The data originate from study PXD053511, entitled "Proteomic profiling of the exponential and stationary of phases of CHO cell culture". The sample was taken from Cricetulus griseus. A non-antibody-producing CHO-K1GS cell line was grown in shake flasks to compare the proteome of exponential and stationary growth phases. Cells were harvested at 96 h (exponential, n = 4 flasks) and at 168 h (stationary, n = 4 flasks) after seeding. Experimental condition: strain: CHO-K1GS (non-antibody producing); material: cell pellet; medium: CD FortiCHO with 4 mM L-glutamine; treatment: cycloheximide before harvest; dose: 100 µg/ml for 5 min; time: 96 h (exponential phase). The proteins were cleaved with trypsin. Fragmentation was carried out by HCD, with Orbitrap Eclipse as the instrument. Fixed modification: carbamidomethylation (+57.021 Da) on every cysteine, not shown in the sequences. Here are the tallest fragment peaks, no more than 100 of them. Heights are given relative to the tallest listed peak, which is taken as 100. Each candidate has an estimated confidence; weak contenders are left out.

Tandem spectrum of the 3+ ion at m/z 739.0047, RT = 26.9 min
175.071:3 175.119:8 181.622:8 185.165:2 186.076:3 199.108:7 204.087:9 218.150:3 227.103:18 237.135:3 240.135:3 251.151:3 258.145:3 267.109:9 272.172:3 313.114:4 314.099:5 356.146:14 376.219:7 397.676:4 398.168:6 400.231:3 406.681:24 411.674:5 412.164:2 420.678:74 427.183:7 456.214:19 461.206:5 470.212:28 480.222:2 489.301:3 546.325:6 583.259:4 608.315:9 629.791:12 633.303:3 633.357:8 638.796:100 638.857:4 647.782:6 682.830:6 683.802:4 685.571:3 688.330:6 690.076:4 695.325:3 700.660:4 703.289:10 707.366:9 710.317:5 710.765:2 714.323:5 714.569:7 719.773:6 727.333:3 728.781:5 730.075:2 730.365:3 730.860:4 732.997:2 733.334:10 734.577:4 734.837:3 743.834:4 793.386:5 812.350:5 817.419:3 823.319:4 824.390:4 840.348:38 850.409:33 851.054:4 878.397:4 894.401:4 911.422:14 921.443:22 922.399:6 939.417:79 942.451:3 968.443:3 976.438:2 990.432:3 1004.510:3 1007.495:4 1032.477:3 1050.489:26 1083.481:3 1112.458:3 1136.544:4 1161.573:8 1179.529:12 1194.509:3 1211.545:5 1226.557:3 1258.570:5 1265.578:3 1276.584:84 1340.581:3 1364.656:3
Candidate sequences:
#1 DSEKENHVPEEAGCSGLGTAK (prob. 99%)
PTMs: only the fixed ones; Molecular formula: C89H143N27O37S; Calculated monoisotopic mass: 2213.9859 Da; Error: +2.9 ppm; Bond coverage: 16 of 20; Source protein: PCNA-associated factor (Pclaf, G3IFS3); Order not shown by the fragments: S2-E3, E5-N6, G18-T19, A20-K21
Assignments: 218.150 [y2] | 376.219 [y4] | 489.301 [y5] | 546.325 [y6] | 633.357 [y7] | 793.386 [y8] | 850.409 [y9] | 921.443 [y10] | 1050.489 [y11] | 1179.529 [y12] | 1276.584 [y13] | 638.796 [y13++] | 688.330 [y14++] | 878.397 [y17++] | 942.451 [y18++] | 700.660 [y20+++] | 703.289 [b6] | 840.348 [b7] | 420.678 [b7++] | 939.417 [b8] | 470.212 [b8++] | 583.259 [b10++] | 647.782 [b11++] | 1032.477 [y11-H2O] | 1258.570 [y13-H2O] | 629.791 [y13-H2O++] | 314.099 [b3-H2O] | 823.319 [b7-NH3] | 411.674 [b7-H2O++] | 412.164 [b7-NH3++] | 922.399 [b8-NH3] | 461.206 [b8-H2O++] | 990.432 [b19-H2O++] | 175.071 [a2] | 812.350 [a7] | 911.422 [a8] | 732.997 [p-H2O+++] | 733.334 [p-NH3+++] | 199.108 [internal PE-CO] | 227.103 [internal PE] | 237.135 [internal HV] | 240.135 [internal EK-H2O] | 258.145 [internal EK] | 356.146 [internal PEE] | 427.183 [internal PEEA] | 480.222 [internal ENHV]